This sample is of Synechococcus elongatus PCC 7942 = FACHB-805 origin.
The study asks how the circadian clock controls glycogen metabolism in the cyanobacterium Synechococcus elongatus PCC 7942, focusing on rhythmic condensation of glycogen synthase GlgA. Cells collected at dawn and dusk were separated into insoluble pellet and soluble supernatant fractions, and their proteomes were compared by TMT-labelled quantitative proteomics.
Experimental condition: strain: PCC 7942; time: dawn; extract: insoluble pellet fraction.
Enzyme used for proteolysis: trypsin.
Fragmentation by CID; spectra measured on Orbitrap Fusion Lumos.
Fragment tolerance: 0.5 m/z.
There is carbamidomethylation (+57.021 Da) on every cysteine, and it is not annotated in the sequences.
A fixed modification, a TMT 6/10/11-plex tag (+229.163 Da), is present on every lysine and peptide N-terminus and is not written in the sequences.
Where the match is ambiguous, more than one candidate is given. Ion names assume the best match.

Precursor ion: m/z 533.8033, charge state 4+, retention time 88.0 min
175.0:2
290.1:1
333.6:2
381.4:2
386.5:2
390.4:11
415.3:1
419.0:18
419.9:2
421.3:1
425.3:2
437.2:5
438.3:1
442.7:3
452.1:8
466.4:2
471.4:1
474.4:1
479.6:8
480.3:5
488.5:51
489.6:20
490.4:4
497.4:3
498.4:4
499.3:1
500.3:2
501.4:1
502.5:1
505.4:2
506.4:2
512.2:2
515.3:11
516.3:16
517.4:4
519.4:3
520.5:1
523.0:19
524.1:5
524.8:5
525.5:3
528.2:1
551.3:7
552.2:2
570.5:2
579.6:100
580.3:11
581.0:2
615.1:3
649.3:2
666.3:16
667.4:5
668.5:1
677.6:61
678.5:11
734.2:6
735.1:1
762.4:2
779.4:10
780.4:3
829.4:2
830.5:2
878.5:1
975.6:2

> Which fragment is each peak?
437.2 -> y3; 551.3 -> y4; 666.3 -> y5; 779.4 -> y6; 390.4 -> y6^2; 975.6 -> y8; 488.5 -> y8^2; 523.0 -> b7^2; 579.6 -> b8^2; 677.6 -> b10^2; 734.2 -> b11^2; 438.3 -> y3 M+1; 552.2 -> y4 M+1; 667.4 -> y5 M+1; 780.4 -> y6 M+1

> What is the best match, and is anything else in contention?
  RTTITELLPVIDNFDR (confidence 99%)

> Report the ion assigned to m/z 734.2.
It is b11^2 at m/z 734.2: the first 11 residues (RTTITELLPVI), charge 2+.

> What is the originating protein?
Protein GrpE (grpE, Q59984), residues 91 to 106 (other genes whose proteins hold it: 1).

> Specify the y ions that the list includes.
y3, y4, y5, y6 and y8.